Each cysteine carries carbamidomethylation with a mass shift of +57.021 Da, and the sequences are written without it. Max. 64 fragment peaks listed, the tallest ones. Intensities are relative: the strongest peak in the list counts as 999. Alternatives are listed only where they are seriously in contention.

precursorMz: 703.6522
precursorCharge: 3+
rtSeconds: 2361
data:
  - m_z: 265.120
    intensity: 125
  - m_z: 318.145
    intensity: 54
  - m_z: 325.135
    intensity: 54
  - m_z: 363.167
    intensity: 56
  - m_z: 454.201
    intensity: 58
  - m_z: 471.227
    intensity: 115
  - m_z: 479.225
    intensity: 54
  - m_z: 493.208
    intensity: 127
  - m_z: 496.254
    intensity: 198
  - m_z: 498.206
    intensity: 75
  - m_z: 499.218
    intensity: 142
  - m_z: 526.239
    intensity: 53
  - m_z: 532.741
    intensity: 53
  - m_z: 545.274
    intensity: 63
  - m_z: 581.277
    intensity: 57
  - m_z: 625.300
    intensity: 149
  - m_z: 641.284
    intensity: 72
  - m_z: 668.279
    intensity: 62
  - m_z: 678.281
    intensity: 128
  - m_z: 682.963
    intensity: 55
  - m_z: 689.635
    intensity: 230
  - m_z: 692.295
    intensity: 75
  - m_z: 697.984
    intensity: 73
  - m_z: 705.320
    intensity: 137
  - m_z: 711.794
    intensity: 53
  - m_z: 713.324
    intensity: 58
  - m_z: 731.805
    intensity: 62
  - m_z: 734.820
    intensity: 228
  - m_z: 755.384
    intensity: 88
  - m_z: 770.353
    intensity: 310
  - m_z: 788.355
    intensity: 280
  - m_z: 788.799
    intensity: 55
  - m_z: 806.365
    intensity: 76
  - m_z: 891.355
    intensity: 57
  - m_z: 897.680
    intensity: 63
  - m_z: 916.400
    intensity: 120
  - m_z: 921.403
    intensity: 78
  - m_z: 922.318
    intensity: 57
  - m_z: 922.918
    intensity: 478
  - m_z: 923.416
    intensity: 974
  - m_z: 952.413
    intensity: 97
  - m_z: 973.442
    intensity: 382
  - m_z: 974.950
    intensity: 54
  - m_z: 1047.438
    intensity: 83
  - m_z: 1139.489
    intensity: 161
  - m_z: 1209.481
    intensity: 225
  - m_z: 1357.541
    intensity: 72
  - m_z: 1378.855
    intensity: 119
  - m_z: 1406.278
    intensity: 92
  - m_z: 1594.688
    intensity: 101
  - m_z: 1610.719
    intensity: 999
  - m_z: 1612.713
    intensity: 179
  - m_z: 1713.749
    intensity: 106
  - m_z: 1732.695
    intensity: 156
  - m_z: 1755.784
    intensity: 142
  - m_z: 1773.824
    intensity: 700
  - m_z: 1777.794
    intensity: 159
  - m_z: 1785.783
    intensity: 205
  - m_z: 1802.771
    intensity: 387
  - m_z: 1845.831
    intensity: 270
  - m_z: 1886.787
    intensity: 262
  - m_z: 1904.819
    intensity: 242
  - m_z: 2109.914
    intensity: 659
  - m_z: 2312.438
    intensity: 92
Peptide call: not identified
Precursor neutral mass: 2107.935 Da

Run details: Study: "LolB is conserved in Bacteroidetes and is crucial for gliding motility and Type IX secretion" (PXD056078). The sample analysed here came from Flavobacterium johnsoniae. The digestion used trypsin. Note that the instrument was timsTOF Pro.